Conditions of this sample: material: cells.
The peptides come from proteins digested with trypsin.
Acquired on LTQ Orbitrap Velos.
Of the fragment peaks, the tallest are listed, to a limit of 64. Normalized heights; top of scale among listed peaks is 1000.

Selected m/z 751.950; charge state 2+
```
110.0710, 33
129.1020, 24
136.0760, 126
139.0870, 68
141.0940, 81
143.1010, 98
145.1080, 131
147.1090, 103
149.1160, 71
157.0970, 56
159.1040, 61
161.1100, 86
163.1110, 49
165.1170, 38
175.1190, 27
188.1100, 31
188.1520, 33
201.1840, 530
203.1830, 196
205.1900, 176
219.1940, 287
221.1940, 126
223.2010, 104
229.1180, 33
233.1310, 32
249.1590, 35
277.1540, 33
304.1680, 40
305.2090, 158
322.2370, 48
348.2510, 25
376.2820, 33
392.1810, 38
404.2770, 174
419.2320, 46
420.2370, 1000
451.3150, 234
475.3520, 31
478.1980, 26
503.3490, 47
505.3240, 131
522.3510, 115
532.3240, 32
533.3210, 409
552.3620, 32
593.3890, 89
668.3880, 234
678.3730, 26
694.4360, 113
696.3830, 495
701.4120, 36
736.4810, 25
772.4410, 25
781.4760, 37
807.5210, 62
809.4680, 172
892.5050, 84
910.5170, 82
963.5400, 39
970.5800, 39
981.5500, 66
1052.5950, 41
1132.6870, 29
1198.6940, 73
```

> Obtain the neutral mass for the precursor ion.
1501.885 Da; that is (m/z − 1.00728) times 2.

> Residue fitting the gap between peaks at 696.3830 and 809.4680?
Observed 113.0850, residue mass 113.0841, matched to leucine or isoleucine (L/I).

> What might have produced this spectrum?
[iTRAQ8plex]-DLYITAAK[iTRAQ8plex]
Confidence: confident

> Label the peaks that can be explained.
451.3150: y1
522.3510: y2
593.3890: y3
694.4360: y4
807.5210: y5
970.5800: y6
420.2370: b1
533.3210: b2
696.3830: b3
809.4680: b4
910.5170: b5
981.5500: b6
1052.5950: b7
678.3730: b3-H2O
892.5050: b5-H2O
963.5400: b6-H2O
505.3240: a2
668.3880: a3
781.4760: a4
249.1590: internal LY-CO
277.1540: internal LY
136.0760: Imm-Y
305.2090: cleaved tag